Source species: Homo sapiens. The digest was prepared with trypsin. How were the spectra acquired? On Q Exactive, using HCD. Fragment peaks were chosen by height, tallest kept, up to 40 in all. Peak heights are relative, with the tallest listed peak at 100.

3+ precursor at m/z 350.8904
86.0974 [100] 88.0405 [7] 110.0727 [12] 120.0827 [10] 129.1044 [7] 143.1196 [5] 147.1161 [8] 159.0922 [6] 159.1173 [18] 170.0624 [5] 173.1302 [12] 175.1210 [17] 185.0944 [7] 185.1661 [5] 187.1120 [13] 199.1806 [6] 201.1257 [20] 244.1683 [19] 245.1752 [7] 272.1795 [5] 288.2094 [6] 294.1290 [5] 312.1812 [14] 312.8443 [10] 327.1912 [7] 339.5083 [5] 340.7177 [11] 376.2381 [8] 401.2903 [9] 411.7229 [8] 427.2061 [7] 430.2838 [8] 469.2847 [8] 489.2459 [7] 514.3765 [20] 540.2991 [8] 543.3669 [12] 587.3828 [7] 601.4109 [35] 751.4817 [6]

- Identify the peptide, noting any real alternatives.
  ISVAHLLAAR
Confidence: 0.99

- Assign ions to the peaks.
  175.1210 -> y1; 430.2838 -> y4; 543.3669 -> y5; 340.7177 -> y6(2+); 376.2381 -> y7(2+); 469.2847 -> y9(2+); 201.1257 -> b2; 173.1302 -> a2; 86.0974 -> imm(L/I); 110.0727 -> imm(H)

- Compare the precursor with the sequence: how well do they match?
  m/z (calc) = 350.8855; error = +14.1 ppm.

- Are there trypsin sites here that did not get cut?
  Missed sites: 0.